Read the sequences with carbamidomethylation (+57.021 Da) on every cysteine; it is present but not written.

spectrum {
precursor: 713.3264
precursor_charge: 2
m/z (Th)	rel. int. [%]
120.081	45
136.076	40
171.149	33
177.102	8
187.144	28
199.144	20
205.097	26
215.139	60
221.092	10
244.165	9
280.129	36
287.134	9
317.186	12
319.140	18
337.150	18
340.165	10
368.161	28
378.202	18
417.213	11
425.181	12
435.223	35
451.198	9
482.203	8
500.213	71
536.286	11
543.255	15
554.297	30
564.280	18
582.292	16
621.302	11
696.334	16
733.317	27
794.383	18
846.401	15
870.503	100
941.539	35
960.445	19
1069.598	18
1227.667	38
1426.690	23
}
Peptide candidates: {"FGNFNIEAECPK": 0.99}
Monoisotopic mass: 1424.6395 Da; Explained intensity: 17%; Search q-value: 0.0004; Source protein: Glutathione S-transferase (GSTU4, F8UV60); Stretches of unproven order: F1-G2, E7-C10, P11-K12
Peak labels:
120.081	immonium F
177.102	a2
205.097	b2
244.165	y2
319.140	b3
733.317	y6
846.401	y7
960.445	y8

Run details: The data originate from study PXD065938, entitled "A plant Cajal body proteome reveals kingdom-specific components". Species: Nicotiana benthamiana. Sample details: material: leaf nuclear fractions and isolated Cajal bodies; extract: fluorescence-activated sorted nuclei and particles, crosslink reversed; method: label-free, Orbitrap Exploris 480, top20 HCD; pooled peak list. Proteolytic enzyme: trypsin. The software merged each recognised isotope cluster into one peak at charge 1.